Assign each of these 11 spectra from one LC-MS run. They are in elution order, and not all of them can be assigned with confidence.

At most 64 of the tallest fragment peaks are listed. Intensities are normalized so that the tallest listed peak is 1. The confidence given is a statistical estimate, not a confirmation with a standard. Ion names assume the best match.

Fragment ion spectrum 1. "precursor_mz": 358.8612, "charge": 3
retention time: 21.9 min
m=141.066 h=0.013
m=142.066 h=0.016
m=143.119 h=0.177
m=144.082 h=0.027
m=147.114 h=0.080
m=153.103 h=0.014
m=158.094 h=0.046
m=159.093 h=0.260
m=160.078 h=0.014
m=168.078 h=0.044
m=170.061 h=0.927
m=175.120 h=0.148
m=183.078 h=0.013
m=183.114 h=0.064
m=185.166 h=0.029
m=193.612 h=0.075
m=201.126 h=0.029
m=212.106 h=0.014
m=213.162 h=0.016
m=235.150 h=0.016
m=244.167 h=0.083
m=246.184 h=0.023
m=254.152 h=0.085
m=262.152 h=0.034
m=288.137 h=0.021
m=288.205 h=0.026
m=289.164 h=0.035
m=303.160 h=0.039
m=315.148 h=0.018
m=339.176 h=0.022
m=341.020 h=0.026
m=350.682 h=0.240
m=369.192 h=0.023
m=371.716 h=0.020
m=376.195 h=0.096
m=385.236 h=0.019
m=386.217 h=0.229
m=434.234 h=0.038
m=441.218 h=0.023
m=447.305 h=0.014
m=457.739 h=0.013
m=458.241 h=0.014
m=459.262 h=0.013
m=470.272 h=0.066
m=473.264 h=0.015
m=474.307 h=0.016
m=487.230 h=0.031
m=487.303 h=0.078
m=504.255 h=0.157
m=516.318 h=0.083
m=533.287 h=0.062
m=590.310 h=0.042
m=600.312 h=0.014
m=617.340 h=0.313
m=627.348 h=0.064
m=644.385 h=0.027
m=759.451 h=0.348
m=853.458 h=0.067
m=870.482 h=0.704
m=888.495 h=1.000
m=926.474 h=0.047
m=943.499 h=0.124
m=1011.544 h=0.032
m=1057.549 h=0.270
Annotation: 175.120 -> y1; 262.152 -> y2; 376.195 -> y3; 504.255 -> y4; 617.340 -> y5; 759.451 -> y6; 888.495 -> y7; 458.241 -> b3; 158.094 -> y1-NH3; 487.230 -> y4-NH3; 600.312 -> y5-NH3; 371.716 -> y6-NH3 2+; 870.482 -> y7-H2O; 441.218 -> b3-NH3; 288.137 -> a2; 159.093 -> immonium W
Top hit: WEK[+14.0157]LQNSR
Reliability: probable, 90%
Calculated monoisotopic mass: 1073.5618 Da
Mass error: -0.0 ppm
Neutral mass: 1073.562 Da
Stretches of unproven order: none

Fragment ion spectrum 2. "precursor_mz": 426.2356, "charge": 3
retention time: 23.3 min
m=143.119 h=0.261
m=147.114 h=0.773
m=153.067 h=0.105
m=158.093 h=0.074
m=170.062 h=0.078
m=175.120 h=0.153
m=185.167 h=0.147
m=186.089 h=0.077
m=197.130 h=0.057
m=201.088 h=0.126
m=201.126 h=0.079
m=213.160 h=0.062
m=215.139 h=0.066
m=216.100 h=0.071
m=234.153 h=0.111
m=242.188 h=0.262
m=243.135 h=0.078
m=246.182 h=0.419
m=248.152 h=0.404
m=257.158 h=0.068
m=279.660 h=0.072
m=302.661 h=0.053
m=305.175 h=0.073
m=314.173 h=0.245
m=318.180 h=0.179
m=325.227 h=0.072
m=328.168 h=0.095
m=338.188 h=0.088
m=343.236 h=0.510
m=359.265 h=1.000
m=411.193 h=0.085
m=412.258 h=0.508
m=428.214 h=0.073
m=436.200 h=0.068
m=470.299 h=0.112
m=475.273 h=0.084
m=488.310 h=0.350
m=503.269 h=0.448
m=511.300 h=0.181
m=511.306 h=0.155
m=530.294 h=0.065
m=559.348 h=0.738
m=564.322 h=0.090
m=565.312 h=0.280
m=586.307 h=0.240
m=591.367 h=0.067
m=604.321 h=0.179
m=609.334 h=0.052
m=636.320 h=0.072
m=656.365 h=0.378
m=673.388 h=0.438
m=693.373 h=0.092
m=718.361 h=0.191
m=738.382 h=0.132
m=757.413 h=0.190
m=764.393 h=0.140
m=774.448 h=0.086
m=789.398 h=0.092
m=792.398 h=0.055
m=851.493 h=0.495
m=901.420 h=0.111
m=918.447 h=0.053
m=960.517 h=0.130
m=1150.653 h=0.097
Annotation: 147.114 -> y1; 246.182 -> y2; 359.265 -> y3; 488.310 -> y4; 559.348 -> y5; 673.388 -> y6; 774.448 -> y7; 242.188 -> b2; 343.236 -> b3; 503.269 -> b4; 604.321 -> b5; 302.661 -> b5 2+; 718.361 -> b6; 789.398 -> b7; 918.447 -> b8; 470.299 -> y4-H2O; 656.365 -> y6-NH3; 757.413 -> y7-NH3; 325.227 -> b3-H2O; 243.135 -> b4-H2O 2+; 586.307 -> b5-H2O; 901.420 -> b8-NH3; 475.273 -> a4; 158.093 -> NA-CO internal; 185.167 -> LV-CO internal; 186.089 -> NA internal; 201.088 -> AE internal; 201.126 -> VT internal; 213.160 -> LV internal; 216.100 -> TN internal; 314.173 -> AEL internal; 428.214 -> NAEL internal
Top hit: K[+14.0157]VTC[+57.0215]TNAELVK
Reliability: probable, 90%
Calculated monoisotopic mass: 1275.6857 Da
Mass error: -0.5 ppm
Neutral mass: 1275.685 Da
Stretches of unproven order: K1-V2

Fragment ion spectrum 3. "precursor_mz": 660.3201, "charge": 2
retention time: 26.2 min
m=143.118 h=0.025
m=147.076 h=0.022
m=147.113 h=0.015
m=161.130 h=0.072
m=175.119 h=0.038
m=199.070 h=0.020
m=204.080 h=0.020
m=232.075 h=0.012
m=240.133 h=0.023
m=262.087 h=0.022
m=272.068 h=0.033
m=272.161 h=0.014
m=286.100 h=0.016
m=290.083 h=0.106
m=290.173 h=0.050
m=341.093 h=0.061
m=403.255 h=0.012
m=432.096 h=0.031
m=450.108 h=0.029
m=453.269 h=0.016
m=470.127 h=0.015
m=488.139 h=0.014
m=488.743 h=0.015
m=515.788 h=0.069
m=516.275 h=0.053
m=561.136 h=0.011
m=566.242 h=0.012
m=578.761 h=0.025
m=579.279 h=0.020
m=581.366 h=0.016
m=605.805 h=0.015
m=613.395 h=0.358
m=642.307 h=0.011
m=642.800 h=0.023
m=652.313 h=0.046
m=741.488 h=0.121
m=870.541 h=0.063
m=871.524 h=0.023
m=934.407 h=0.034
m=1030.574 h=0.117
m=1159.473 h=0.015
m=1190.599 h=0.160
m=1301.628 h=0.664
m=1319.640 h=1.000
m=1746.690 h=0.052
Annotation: no ion series assigned
Top hit: unknown
Neutral mass: 1318.626 Da

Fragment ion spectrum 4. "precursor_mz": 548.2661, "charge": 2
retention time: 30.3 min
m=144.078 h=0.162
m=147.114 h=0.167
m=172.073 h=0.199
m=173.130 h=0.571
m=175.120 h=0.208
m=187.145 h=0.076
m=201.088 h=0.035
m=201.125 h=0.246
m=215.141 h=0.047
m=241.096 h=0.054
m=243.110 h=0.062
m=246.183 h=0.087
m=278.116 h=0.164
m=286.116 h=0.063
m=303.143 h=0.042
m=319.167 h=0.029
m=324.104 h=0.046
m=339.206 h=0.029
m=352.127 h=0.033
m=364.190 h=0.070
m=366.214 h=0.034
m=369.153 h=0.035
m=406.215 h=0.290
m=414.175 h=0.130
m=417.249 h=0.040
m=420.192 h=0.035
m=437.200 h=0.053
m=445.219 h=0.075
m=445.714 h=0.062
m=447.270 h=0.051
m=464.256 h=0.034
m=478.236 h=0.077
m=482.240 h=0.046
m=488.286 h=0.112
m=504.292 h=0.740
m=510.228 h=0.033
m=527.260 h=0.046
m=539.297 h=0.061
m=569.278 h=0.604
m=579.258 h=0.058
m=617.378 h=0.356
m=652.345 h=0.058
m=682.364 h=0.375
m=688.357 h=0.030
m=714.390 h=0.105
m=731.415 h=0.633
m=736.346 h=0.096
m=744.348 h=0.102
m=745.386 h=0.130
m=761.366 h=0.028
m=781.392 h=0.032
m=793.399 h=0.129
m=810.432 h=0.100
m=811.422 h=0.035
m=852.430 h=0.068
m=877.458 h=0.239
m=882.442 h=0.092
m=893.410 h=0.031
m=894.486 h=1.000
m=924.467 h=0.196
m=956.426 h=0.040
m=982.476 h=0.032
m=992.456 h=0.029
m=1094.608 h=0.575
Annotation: 147.114 -> y1; 246.183 -> y2; 406.215 -> y3; 569.278 -> y4; 682.364 -> y5; 924.467 -> y7; 172.073 -> b2; 286.116 -> b3; 414.175 -> b4; 527.260 -> b5; 793.399 -> y6-NH3; 510.228 -> b5-NH3; 144.078 -> a2
Top hit: [+57.0215]-GGNQLYC[+57.0215]VK
Reliability: favoured, 70%
Neutral mass: 1094.518 Da

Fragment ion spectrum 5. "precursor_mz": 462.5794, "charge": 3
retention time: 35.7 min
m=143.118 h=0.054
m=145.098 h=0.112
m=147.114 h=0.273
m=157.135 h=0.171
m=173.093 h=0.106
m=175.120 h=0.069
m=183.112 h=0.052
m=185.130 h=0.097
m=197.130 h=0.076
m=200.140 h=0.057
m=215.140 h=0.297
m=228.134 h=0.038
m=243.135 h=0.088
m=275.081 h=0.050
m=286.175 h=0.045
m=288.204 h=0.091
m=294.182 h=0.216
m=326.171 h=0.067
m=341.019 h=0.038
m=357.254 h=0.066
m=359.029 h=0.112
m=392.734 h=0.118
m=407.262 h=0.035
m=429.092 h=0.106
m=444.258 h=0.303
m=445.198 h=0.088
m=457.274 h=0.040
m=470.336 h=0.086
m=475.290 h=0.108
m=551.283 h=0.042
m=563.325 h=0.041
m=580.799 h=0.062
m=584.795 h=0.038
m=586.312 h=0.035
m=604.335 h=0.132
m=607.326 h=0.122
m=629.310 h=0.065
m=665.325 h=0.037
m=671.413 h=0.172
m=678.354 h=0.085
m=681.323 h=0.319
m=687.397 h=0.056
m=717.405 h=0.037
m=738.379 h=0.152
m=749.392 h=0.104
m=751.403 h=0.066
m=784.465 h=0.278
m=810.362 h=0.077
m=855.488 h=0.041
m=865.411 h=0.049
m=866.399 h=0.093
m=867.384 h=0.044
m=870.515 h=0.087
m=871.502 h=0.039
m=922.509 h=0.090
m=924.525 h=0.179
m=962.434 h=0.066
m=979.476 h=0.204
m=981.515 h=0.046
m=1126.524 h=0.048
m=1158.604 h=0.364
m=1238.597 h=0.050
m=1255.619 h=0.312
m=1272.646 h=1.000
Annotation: 147.114 -> y1; 294.182 -> y2; 407.262 -> y3; 870.515 -> y7; 1158.604 -> y9; 1272.646 -> y10; 228.134 -> b2; 979.476 -> b8; 1255.619 -> y10-NH3; 962.434 -> b8-NH3; 200.140 -> a2
Top hit: INC[+57.0215]QGK[+14.0157]TYLFK
Reliability: probable, 85%
Calculated monoisotopic mass: 1384.7173 Da
Mass error: -0.7 ppm
Neutral mass: 1384.716 Da
Stretches of unproven order: C3-Q4, G5-Y8

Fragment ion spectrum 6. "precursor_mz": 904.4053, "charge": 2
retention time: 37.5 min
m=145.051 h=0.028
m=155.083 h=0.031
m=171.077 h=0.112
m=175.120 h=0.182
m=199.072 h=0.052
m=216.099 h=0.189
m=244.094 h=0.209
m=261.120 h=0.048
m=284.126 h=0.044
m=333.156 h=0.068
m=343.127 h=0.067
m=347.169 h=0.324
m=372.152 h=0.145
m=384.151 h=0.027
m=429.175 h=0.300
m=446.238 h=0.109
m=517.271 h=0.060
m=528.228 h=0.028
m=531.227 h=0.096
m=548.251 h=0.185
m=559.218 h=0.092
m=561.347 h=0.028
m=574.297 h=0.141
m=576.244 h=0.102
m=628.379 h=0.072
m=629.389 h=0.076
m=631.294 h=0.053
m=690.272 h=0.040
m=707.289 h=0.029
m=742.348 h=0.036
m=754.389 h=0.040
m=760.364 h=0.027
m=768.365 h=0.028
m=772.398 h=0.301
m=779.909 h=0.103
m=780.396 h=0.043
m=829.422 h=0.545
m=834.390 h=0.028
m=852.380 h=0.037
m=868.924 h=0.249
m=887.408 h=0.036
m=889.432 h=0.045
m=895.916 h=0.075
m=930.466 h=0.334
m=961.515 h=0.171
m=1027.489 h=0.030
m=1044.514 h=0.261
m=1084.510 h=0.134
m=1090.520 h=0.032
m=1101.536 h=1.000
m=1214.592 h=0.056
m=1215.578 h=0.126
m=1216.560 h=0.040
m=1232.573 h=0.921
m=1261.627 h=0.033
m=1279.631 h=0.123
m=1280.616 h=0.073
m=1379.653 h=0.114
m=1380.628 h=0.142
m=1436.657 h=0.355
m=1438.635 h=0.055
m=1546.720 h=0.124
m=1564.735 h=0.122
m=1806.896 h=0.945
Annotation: 175.120 -> y1; 347.169 -> y3; 446.238 -> y4; 517.271 -> y5; 574.297 -> y6; 772.398 -> y8; 829.422 -> y9; 930.466 -> y10; 1044.514 -> y11; 1101.536 -> y12; 1232.573 -> y13; 1379.653 -> y14; 1436.657 -> y15; 1564.735 -> y16; 244.094 -> b2; 372.152 -> b3; 429.175 -> b4; 576.244 -> b5; 707.289 -> b6; 754.389 -> y8-H2O; 1027.489 -> y11-NH3; 1084.510 -> y12-NH3; 1546.720 -> y16-H2O; 559.218 -> b5-NH3; 216.099 -> a2; 548.251 -> a5; 155.083 -> GP internal; 333.156 -> QGF internal
Top hit: [+57.0215]-GEQGFMGNTGPTGAVGDR
Reliability: uncertain, 60%
Other candidates: GE[+57.0215]QGFMGNTGPTGAVGDR [outside chance, 10%]
The fragments leave the site open.
Neutral mass: 1806.796 Da

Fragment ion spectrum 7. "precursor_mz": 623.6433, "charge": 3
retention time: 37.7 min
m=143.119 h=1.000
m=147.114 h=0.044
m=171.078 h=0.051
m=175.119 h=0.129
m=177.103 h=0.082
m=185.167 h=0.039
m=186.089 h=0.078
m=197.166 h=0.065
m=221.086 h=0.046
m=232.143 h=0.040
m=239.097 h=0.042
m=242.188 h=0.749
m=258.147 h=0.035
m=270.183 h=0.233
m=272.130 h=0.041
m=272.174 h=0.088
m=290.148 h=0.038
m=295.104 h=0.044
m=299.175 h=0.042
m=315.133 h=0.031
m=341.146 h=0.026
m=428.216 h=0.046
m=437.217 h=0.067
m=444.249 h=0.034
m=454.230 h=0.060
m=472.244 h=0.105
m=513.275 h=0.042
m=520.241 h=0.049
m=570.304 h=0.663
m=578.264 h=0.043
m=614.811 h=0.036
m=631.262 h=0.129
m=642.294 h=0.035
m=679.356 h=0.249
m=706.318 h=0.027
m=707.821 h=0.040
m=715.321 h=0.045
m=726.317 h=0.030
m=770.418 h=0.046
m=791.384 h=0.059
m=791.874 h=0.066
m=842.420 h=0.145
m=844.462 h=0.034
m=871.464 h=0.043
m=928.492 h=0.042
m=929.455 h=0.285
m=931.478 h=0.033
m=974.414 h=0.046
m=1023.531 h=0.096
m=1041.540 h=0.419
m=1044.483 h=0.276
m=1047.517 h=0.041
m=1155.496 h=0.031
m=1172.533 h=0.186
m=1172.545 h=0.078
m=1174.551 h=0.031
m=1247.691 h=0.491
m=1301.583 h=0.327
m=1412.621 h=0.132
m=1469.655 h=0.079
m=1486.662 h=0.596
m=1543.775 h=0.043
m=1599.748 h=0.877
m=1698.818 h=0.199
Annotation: 175.119 -> y1; 290.148 -> y2; 437.217 -> y3; 679.356 -> y6; 842.420 -> y7; 929.455 -> y8; 1044.483 -> y9; 1172.533 -> y10; 1301.583 -> y11; 715.321 -> y12 2+; 1486.662 -> y13; 1599.748 -> y14; 1698.818 -> y15; 270.183 -> b2; 578.264 -> y10-NH3 2+; 642.294 -> y11-H2O 2+; 1412.621 -> y12-NH3; 706.318 -> y12-H2O 2+; 143.119 -> a1; 242.188 -> a2; 186.089 -> GQ internal; 299.175 -> LGQ internal; 315.133 -> GQE internal; 428.216 -> LGQE internal
Top hit: [+57.0215]-IVLGQEQDSYGGKFDR
Reliability: probable, 85%
Calculated monoisotopic mass: 1867.9064 Da
Mass error: +0.9 ppm
Neutral mass: 1867.908 Da
Stretches of unproven order: G11-K13

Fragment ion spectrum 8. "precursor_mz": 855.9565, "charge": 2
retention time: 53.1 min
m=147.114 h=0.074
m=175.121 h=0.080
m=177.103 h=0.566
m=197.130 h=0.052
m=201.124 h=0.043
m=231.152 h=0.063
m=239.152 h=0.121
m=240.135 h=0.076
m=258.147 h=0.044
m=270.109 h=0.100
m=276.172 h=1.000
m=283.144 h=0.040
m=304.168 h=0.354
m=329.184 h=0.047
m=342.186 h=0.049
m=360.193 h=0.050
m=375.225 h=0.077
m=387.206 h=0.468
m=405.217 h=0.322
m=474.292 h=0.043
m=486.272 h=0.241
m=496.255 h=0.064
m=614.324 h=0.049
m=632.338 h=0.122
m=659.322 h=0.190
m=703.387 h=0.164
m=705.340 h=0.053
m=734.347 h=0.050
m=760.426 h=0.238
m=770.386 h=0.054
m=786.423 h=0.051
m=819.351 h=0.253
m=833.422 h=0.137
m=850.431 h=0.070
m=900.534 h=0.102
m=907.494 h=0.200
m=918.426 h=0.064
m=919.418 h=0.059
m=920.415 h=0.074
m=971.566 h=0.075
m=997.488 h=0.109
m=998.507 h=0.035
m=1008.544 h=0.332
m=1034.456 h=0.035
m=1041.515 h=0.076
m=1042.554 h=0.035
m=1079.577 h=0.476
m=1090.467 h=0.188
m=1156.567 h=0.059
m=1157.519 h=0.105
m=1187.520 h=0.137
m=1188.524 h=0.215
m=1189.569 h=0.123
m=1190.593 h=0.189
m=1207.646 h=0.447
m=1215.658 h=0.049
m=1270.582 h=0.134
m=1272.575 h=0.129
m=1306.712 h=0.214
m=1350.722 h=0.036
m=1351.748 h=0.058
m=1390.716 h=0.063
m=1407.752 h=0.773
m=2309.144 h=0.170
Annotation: 147.114 -> y1; 375.225 -> y3; 474.292 -> y4; 760.426 -> y7; 907.494 -> y8; 1008.544 -> y9; 1079.577 -> y10; 1207.646 -> y11; 1306.712 -> y12; 1407.752 -> y13; 304.168 -> b2; 405.217 -> b3; 632.338 -> b5; 703.387 -> b6; 258.147 -> y2-H2O; 496.255 -> y9-NH3 2+; 1390.716 -> y13-NH3; 387.206 -> b3-H2O; 486.272 -> b4-H2O; 614.324 -> b5-H2O; 786.423 -> b7-H2O; 177.103 -> a1; 276.172 -> a2; 201.124 -> VT internal; 329.184 -> TVQ internal
Top hit: [+57.0215]-FVTVQATFGTQVVEK
Reliability: favoured, 70%
Neutral mass: 1709.898 Da

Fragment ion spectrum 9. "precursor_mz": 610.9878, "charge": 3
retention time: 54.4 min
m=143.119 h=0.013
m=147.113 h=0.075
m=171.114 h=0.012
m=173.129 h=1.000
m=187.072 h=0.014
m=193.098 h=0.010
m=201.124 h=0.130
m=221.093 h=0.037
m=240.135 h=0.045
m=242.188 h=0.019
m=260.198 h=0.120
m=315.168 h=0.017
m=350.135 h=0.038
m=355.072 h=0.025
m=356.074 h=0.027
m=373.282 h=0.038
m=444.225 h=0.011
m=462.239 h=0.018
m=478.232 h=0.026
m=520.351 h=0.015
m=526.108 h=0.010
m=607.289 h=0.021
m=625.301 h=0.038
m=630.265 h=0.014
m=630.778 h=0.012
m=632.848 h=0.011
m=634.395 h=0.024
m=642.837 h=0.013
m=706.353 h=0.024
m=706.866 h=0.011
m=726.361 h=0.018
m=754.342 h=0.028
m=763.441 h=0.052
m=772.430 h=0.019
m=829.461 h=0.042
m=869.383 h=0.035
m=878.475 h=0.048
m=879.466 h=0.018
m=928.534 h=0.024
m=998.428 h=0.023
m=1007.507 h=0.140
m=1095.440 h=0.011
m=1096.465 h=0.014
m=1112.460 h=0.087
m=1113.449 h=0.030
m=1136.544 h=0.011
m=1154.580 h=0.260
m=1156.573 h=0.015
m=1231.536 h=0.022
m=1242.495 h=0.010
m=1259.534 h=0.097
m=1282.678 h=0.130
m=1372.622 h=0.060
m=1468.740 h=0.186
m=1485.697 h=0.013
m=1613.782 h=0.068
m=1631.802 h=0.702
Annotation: no ion series assigned
Top hit: no peptide assigned
Neutral mass: 1829.942 Da

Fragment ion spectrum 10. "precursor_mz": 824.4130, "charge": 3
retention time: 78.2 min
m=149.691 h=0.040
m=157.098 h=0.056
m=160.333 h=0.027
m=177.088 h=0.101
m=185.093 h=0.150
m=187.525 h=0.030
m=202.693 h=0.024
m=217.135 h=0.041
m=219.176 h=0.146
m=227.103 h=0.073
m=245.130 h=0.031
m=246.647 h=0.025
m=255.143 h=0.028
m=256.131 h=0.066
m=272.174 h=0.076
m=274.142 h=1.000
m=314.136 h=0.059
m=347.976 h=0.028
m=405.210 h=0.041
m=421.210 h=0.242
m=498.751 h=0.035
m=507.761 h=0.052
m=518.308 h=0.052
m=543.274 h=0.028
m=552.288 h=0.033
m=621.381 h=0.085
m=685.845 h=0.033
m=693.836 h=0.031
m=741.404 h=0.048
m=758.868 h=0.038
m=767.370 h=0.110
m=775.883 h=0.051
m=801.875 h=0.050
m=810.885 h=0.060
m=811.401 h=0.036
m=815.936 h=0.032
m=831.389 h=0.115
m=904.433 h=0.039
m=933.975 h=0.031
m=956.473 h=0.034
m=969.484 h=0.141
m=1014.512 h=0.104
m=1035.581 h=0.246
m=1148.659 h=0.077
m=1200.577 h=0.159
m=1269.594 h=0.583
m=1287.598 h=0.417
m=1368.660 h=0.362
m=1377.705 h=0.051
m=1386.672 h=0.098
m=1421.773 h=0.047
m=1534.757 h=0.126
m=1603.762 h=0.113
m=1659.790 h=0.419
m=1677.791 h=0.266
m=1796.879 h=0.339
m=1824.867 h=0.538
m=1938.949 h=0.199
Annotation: 177.088 -> y2; 274.142 -> y3; 421.210 -> y4; 741.404 -> b6; 1014.512 -> b9; 507.761 -> b9 2+; 543.274 -> b10 2+; 1200.577 -> b11; 1287.598 -> b12; 1386.672 -> b13; 693.836 -> b13 2+; 767.370 -> b14 2+; 810.885 -> b15 2+; 1677.791 -> b16; 1824.867 -> b17; 969.484 -> b18 2+; 256.131 -> y3-H2O; 217.135 -> b4-NH3 2+; 498.751 -> b9-H2O 2+; 1269.594 -> b12-H2O; 1368.660 -> b13-H2O; 758.868 -> b14-NH3 2+; 1603.762 -> b15-NH3; 801.875 -> b15-H2O 2+; 1659.790 -> b16-H2O; 904.433 -> b17-NH3 2+; 1796.879 -> a17; 157.098 -> PS-CO internal; 185.093 -> PS internal; 245.130 -> FP internal
Top hit: K[+14.0157]GHIYQGSEADSVFSGFLIFPSA
Reliability: favoured, 80%
Neutral mass: 2470.217 Da

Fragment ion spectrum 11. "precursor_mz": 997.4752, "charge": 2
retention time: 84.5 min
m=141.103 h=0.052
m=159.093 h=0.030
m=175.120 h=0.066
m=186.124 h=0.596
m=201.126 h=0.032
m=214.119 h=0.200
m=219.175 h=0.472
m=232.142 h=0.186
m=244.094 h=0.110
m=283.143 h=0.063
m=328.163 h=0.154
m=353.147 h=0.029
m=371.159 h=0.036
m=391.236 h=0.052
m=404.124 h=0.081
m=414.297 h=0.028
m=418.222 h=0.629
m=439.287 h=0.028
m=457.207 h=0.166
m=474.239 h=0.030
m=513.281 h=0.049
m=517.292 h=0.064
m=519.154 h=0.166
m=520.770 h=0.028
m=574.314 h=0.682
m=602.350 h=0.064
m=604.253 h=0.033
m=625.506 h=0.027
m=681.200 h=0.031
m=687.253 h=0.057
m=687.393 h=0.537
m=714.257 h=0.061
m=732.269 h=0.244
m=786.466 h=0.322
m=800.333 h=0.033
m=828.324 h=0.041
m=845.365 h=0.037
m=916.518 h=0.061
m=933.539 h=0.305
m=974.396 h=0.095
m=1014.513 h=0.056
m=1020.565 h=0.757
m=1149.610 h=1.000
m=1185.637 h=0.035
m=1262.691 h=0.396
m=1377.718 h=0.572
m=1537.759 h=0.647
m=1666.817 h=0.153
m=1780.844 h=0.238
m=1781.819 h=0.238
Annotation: 175.120 -> y1; 232.142 -> y2; 418.222 -> y3; 517.292 -> y4; 574.314 -> y5; 687.393 -> y6; 786.466 -> y7; 933.539 -> y8; 1020.565 -> y9; 1149.610 -> y10; 1262.691 -> y11; 1377.718 -> y12; 1537.759 -> y13; 1666.817 -> y14; 1780.844 -> y15; 214.119 -> b2; 328.163 -> b3; 457.207 -> b4; 732.269 -> b6; 974.396 -> b8; 916.518 -> y8-NH3; 714.257 -> b6-H2O; 828.324 -> b7-NH3; 186.124 -> a2; 244.094 -> NE internal; 404.124 -> NEC[+57.0215] internal; 519.154 -> NEC[+57.0215]D internal; 159.093 -> immonium W
Top hit: [+57.0215]-GVNEC[+57.0215]DIESFVLGVWGR
Reliability: uncertain, 50%
Neutral mass: 1992.936 Da

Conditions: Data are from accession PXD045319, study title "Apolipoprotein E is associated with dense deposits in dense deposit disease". Origin (species): Homo sapiens. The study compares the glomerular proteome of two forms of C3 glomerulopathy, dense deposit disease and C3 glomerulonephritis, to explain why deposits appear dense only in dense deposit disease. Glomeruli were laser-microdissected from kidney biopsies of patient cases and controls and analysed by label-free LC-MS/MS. Sample conditions: material: laser-microdissected glomeruli (FFPE kidney biopsy); clinical group: dense deposit disease. Protease for the digest: trypsin.